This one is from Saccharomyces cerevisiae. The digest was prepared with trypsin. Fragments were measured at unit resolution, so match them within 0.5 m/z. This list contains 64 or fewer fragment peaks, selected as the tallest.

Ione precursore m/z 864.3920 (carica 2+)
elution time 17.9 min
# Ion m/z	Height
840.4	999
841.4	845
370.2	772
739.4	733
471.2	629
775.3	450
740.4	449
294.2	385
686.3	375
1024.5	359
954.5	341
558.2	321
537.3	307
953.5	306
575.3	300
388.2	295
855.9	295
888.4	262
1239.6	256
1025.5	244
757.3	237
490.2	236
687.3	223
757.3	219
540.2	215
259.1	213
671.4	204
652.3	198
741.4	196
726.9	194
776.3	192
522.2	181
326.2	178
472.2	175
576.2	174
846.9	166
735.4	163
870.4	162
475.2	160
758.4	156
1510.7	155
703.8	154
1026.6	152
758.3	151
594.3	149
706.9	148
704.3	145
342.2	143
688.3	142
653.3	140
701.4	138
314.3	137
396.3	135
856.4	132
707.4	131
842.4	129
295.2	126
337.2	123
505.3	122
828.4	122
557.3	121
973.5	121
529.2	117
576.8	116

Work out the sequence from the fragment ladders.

The precursor sits at m/z 864.3920 with charge 2+, so the neutral mass is 1726.769 Da.

Here is the y series, read from the C-terminus and starting from water plus a proton (19.018):
y2 294.2: +275.2 = a gap that may be C(+57.02) + D, or F + K/Q, or K/Q + M(+15.99) (this step gives no order)
y4 537.3: +243.1 = a gap that may be D + K/Q, or E + N, or G + W, or R + S (this step gives no order)
y5 652.3: +115.0 = D
y6 739.4: +87.1 = S
y7 840.4: +101.0 = T
y8 953.5: +113.1 = L/I
y9 1024.5: +71.0 = A
y11 1239.6: +215.1 = a gap that may be K/Q + S, or N + T (this step gives no order)
Mass difference, last y ion to MH+: 488.2 = a stretch of undetermined residues

b series, reading in from the N-terminus, initial value a proton (1.007):
b2 259.1: +258.1 = possibly E + E
b3 388.2: +129.1 = E
b5 576.2: +188.0 = a gap that may be G + M, or S + T (this step gives no order)
b6 704.3: +128.1 = K/Q
b7 775.3: +71.0 = A
b8 888.4: +113.1 = L/I

Between the cleavages of b 388.2 and y 1239.6, by the precursor mass: 101.0 = T
Between the cleavages of b 576.2 and y 1239.6, by the precursor mass: 87.0 = S

Putting the steps together: <258.1>ETS(K/Q)ALTSD<243.1><275.2>. This is not a full sequence. Any L could be I.

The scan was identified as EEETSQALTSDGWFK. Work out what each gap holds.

258.1 = EE (calculated 258.085)
243.1 = GW (calculated 243.101)
275.2 = FK (calculated 275.163)
Whole peptide: calculated 1726.769 Da, measured 1726.769.

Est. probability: 99%
Peak labels:
b2: 259.1
y2: 294.2
b3-H2O: 370.2
b3: 388.2
b4-H2O: 471.2
b4-H2O M+1: 472.2
y4: 537.3
b5-H2O: 558.2
b5: 576.2
y10 2+: 576.8
y5: 652.3
b6-H2O: 686.3
b6: 704.3
y13 2+: 735.4
y6: 739.4
y6 M+1: 740.4
b7-H2O: 757.3
b7: 775.3
b7 M+1: 776.3
y7: 840.4
b8-H2O: 870.4
b8: 888.4
y8: 953.5
y9: 1024.5
y9 M+1: 1025.5
y11: 1239.6